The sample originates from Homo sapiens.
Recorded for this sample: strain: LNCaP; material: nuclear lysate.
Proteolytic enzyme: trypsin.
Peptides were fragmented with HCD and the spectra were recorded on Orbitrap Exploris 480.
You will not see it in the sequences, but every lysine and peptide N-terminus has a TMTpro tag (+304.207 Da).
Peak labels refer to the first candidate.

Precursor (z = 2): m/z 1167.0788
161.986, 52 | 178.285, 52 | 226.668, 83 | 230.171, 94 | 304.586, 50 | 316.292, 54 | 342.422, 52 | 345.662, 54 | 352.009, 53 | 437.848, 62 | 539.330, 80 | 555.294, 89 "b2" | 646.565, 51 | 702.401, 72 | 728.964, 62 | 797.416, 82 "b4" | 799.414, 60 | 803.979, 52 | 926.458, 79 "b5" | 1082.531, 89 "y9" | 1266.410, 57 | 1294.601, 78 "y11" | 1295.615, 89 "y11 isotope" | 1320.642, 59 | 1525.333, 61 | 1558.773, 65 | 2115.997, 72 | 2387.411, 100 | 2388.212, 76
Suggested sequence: CFIEEIPDETMVIGNYR
Certainty: 0.90
Modified residues: only the fixed ones
Error: +1.1 ppm
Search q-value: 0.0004
Precursor neutral mass: 2332.143 Da
Stretches of unproven order: C1-F2, I3-E4, P7-D8, E9-R17